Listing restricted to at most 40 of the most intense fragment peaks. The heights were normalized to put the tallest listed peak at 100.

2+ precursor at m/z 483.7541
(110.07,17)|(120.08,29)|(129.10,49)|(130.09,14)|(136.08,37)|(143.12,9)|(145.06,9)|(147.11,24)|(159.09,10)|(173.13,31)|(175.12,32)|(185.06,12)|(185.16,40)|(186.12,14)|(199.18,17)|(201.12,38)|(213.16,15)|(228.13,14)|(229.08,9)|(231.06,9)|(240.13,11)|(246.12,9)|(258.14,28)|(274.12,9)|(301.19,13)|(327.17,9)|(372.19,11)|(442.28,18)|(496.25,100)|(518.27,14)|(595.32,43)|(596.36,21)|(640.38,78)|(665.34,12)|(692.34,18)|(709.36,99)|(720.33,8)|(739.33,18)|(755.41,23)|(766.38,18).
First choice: SGINVGTYR, confident
Mass error: +0.6 ppm; Order taken from the database: S1-G2, G6-Y8
Annotation: 136.08 immonium Y, 145.06 b2, 175.12 y1, 240.13 b3-H2O, 258.14 b3, 372.19 b4, 496.25 y4, 595.32 y5, 692.34 y6-NH3, 709.36 y6

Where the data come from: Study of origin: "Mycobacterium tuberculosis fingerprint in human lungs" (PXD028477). The study's record names Homo sapiens and Mycobacterium tuberculosis H37Rv. Sample details: material: exhaled breath condensate; extract: total protein, trypsin digest. The sample was digested using trypsin. Analysis was carried out on Q Exactive HF-X.